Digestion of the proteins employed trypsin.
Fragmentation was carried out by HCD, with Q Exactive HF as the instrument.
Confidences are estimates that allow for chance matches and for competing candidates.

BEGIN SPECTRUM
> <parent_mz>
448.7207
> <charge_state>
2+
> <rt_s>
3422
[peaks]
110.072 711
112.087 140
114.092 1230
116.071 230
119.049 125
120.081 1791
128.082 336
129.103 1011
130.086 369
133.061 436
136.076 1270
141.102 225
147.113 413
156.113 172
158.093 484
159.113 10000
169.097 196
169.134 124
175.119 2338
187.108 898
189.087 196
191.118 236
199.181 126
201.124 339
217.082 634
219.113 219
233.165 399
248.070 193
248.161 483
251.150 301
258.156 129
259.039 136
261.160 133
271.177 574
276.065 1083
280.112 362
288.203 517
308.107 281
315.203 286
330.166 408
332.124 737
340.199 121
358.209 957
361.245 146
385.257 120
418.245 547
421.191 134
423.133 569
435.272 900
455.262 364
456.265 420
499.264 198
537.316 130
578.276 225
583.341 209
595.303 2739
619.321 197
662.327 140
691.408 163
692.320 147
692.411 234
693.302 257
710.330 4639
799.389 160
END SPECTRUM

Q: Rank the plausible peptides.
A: SVDC[Carbamidomethyl]FLR (prob. 99%)

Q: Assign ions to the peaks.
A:
175.119	y1
288.203	y2
435.272	y3
595.303	y4
710.330	y5
187.108	b2
158.093	y1-NH3
271.177	y2-NH3
418.245	y3-NH3
578.276	y4-NH3
692.320	y5-H2O
693.302	y5-NH3
169.097	b2-H2O
159.113	a2
233.165	int FL-CO
248.070	int DC[Carbamidomethyl]-CO
261.160	int FL
276.065	int DC[Carbamidomethyl]
280.112	int C[Carbamidomethyl]F-CO
308.107	int C[Carbamidomethyl]F
421.191	int C[Carbamidomethyl]FL
423.133	int DC[Carbamidomethyl]F
112.087	imm R-NH3
120.081	imm F

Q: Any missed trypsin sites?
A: Zero missed sites.